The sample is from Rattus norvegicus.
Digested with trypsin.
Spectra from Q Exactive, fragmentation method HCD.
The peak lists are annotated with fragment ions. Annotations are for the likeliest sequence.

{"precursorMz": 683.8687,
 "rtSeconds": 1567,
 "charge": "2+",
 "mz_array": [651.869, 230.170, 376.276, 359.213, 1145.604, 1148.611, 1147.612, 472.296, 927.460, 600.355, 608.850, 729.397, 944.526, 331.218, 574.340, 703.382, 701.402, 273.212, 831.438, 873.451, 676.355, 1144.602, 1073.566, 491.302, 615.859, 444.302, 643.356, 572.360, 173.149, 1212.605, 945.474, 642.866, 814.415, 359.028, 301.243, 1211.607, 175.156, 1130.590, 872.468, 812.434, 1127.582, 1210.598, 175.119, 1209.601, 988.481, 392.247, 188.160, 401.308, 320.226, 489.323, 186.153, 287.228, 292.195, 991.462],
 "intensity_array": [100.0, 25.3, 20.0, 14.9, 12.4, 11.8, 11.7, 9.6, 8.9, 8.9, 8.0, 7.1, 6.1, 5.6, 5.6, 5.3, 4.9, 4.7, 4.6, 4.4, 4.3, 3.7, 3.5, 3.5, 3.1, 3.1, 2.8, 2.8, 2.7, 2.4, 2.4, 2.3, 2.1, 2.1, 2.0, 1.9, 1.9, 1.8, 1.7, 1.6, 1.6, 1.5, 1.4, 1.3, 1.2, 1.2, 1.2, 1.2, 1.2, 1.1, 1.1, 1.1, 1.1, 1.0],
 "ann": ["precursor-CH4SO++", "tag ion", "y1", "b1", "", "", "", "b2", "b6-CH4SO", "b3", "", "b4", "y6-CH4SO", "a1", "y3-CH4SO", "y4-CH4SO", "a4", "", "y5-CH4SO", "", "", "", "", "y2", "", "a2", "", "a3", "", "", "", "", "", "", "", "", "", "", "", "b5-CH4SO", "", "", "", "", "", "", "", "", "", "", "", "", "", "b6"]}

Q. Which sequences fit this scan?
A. (tmt)-ELQEM(ox)DK(tmt)
Chance of being right: 99%

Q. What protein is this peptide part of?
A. Rho GDP dissociation inhibitor beta (Arhgdib, A0A8I5ZXI2), residues 76 to 82.

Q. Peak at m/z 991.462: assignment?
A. The peak at m/z 991.462 is b6: the first 6 residues (ELQEMD), charge 1+.